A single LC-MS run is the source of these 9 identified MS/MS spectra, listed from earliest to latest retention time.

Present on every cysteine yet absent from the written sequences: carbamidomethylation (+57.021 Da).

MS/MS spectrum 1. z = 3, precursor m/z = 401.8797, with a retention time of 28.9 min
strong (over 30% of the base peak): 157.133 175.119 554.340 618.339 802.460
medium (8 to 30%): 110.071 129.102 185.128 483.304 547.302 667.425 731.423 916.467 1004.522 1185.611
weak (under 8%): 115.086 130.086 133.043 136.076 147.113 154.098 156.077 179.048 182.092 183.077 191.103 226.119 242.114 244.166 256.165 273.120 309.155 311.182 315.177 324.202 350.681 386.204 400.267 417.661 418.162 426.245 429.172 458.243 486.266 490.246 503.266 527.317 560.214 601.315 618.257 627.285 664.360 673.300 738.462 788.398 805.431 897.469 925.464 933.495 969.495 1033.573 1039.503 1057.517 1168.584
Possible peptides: {"QAAQYRPQNK": "90%"}
Precursor error: +1.4 ppm
Explained intensity: 16%
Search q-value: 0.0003
Order not fixed by the main ion series: Q1-A2, Y5-R6, P7-N9
Annotated peaks: 129.102 y1-18, 130.086 y1-17, 136.076 imm(Y), 147.113 y1, 182.092 b2-18, 183.077 b2-17, 350.681 b6-18(2+), 486.266 y4, 788.398 y6-17, 805.431 y6, 916.467 y7-17, 925.464 b8-18, 933.495 y7, 1004.522 y8, 1039.503 b9-18, 1057.517 b9

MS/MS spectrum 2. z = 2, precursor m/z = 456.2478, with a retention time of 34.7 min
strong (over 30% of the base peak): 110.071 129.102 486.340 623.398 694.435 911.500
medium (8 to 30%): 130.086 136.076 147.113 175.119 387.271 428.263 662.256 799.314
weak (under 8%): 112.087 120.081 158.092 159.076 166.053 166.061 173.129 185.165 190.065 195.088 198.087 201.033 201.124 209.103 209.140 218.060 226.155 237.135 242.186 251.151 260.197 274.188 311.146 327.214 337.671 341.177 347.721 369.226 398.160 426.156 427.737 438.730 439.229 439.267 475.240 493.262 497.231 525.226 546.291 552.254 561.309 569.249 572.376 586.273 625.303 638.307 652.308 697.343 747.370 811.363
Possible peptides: {"GCAHVIVR": "99%"}
Precursor error: +0.4 ppm
Explained intensity: 42%
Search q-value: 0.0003
Order not fixed by the main ion series: none
Annotated peaks: 110.071 imm(H), 112.087 imm(R-17), 158.092 y1-17, 175.119 y1, 190.065 a2, 218.060 b2, 274.188 y2, 347.721 y6(2+), 387.271 y3, 398.160 a4, 426.156 b4, 427.737 y7(2+), 486.340 y4, 497.231 a5, 525.226 b5, 623.398 y5, 638.307 b6, 694.435 y6

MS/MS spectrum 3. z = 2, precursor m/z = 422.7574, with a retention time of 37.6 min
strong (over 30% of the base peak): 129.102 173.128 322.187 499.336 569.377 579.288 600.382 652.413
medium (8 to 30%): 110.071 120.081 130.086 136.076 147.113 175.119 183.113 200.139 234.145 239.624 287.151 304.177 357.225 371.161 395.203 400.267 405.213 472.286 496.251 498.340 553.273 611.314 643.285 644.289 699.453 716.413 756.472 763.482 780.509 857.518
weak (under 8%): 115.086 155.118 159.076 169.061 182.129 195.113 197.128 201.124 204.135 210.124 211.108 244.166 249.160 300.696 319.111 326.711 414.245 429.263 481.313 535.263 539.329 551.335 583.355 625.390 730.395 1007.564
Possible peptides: {"KM(+15.99)APLLR": "90%"}
Precursor error: +0.2 ppm
Explained intensity: 19%
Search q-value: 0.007
Order not fixed by the main ion series: P4-L6
Annotated peaks: 175.119 y1, 414.245 precursor-17(2+), 481.313 y4-17, 498.340 y4, 569.377 y5, 652.413 y6-64, 716.413 y6

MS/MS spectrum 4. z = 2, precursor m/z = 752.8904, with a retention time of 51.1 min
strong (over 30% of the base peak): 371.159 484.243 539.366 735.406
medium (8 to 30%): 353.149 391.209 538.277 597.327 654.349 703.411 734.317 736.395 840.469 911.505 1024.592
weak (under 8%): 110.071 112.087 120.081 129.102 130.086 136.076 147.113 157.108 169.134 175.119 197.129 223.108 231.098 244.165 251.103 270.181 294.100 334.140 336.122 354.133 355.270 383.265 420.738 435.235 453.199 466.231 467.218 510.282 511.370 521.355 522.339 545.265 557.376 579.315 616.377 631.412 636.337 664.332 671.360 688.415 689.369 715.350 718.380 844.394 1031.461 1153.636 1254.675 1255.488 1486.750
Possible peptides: {"YSTELAHSINTIR": "99%"}
Precursor error: -1.3 ppm
Explained intensity: 19%
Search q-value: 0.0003
Order not fixed by the main ion series: I9-I12
Annotated peaks: 110.071 imm(H), 112.087 imm(R-17), 136.076 imm(Y), 157.108 y1-18, 175.119 y1, 223.108 a2, 251.103 b2, 334.140 b3-18, 420.738 y7(2+), 616.377 y5, 671.360 y12(2+), 703.411 y6, 840.469 y7, 911.505 y8, 1024.592 y9, 1153.636 y10, 1254.675 y11

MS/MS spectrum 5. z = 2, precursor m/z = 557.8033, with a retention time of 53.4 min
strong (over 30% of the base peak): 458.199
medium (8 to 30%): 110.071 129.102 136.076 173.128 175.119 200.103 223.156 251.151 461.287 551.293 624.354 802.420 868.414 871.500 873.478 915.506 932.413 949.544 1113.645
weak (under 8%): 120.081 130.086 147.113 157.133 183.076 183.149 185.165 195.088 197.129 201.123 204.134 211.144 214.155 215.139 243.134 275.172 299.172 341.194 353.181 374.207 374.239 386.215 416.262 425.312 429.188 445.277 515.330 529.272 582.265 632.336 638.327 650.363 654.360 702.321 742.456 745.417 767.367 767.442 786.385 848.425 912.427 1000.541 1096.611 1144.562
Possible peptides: {"AQIGNWAVAGK": "90%"}
Precursor error: -0.9 ppm
Explained intensity: 16%
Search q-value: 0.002
Order not fixed by the main ion series: A1-Q2, G4-W6
Annotated peaks: 129.102 y1-18, 130.086 y1-17, 147.113 y1, 183.076 b2-17, 200.103 b2, 204.134 y2, 275.172 y3, 353.181 b4-17, 374.239 y4, 445.277 y5, 802.420 y8, 915.506 y9
Probable co-eluting peptide: HIPIYITEDM(+15.99)VGHK/3 at m/z 556.95, with 251.151 b2, 341.194 y3, 461.287 b4, 624.354 b5, 702.321 y6, 932.413 y8

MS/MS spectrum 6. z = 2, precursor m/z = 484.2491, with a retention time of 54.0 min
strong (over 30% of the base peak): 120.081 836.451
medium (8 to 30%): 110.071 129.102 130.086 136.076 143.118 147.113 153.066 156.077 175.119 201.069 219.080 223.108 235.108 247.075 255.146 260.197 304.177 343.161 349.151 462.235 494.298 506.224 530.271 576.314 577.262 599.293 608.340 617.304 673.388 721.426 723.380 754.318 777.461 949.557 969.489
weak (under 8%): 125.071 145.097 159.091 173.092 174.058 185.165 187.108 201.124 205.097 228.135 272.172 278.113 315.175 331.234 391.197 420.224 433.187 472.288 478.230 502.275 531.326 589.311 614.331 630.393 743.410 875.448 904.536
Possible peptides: {"MDINYAIK": "99%"}
Precursor error: -0.8 ppm
Explained intensity: 37%
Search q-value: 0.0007
Order not fixed by the main ion series: none
Annotated peaks: 129.102 y1-18, 130.086 y1-17, 136.076 imm(Y), 147.113 y1, 219.080 a2, 247.075 b2, 260.197 y2, 331.234 y3, 343.161 int. DIN, 349.151 int. NYA, 391.197 int. INY, 462.235 int. INYA, 494.298 y4, 506.224 int. DINY, 608.340 y5, 721.426 y6, 836.451 y7

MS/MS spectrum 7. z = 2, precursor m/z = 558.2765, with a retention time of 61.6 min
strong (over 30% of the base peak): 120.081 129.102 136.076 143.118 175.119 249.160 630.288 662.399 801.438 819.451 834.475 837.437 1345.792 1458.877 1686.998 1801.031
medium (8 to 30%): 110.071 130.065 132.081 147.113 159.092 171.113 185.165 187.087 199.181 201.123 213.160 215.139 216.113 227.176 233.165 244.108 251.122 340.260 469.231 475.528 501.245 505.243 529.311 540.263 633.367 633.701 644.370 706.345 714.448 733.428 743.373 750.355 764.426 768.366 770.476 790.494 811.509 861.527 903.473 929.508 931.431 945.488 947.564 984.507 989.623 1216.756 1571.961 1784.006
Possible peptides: {"MFLEGYDLK": "90%"}
Precursor error: +1.4 ppm
Explained intensity: 22%
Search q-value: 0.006
Order not fixed by the main ion series: L3-L8
Annotated peaks: 120.081 imm(F), 129.102 y1-18, 136.076 imm(Y), 147.113 y1, 251.122 a2, 706.345 y6-18, 837.437 y7, 984.507 y8
Probable co-eluting peptide: GWSPNDLLENLKAKPYVKR/4 at m/z 557.81, with 175.119 y1, 244.108 b2, 662.399 y5, 790.494 y6, 861.527 y7, 989.623 y8, 1216.756 y10, 1345.792 y11, 1458.877 y12, 1571.961 y13, 1686.998 y14, 1801.031 y15

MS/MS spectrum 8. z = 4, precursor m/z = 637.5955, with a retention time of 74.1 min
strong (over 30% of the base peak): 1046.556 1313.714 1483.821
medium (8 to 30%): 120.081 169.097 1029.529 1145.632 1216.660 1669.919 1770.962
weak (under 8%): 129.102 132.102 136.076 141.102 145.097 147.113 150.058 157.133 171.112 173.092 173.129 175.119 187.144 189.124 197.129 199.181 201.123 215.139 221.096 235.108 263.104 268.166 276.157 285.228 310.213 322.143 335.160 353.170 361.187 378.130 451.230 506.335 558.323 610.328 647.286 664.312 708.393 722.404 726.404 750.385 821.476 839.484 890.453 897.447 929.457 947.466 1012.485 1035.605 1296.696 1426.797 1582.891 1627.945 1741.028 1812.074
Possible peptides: {"LGMTNFLTSVGLPAVPQMVYRPR": "99%"}
Precursor error: +1.1 ppm
Explained intensity: 73%
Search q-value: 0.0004
Order not fixed by the main ion series: L1-G2, M3-F6, P16-P22
Annotated peaks: 120.081 imm(F), 136.076 imm(Y), 141.102 int. PA-28, 169.097 int. PA, 171.112 b2, 175.119 y1, 187.144 int. LT-28, 197.129 int. VP, 215.139 int. LT, 268.166 int. GLP, 647.286 b6-17, 664.312 b6, 947.466 b9-18, 1029.529 y8-17, 1046.556 y8, 1145.632 y9, 1216.660 y10, 1296.696 y11-17, 1313.714 y11, 1426.797 y12, 1483.821 y13, 1582.891 y14, 1669.919 y15, 1770.962 y16

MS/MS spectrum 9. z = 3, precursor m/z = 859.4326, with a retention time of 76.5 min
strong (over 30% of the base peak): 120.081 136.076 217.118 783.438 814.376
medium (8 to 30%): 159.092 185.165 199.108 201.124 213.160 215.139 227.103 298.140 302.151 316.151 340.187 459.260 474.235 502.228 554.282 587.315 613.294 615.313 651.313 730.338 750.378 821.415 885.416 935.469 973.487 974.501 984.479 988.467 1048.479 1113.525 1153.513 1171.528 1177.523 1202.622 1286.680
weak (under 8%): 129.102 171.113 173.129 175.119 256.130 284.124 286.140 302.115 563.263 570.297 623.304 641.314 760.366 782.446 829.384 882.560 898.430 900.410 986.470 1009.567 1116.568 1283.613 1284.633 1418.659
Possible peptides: {"IVIDPMIGGLGYGIEYAYSIM(+15.99)ER": "90%"}
Precursor error: +2.2 ppm
Explained intensity: 38%
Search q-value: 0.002
Order not fixed by the main ion series: I1-V2, I3-I7, G8-L10, G11-G13, S19-E22
Annotated peaks: 136.076 imm(Y), 175.119 y1, 185.165 a2, 213.160 b2, 302.151 int. MIG, 587.315 y5-64, 651.313 y5, 750.378 y6-64, 782.446 b7, 814.376 y6, 821.415 y7-64, 885.416 y7, 984.479 y8-64, 1009.567 b10, 1048.479 y8, 1113.525 y9-64, 1177.523 y9, 1286.680 b13

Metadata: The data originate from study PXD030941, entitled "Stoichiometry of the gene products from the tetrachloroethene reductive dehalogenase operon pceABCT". Protease: trypsin. Instrument of acquisition: Orbitrap Exploris 480.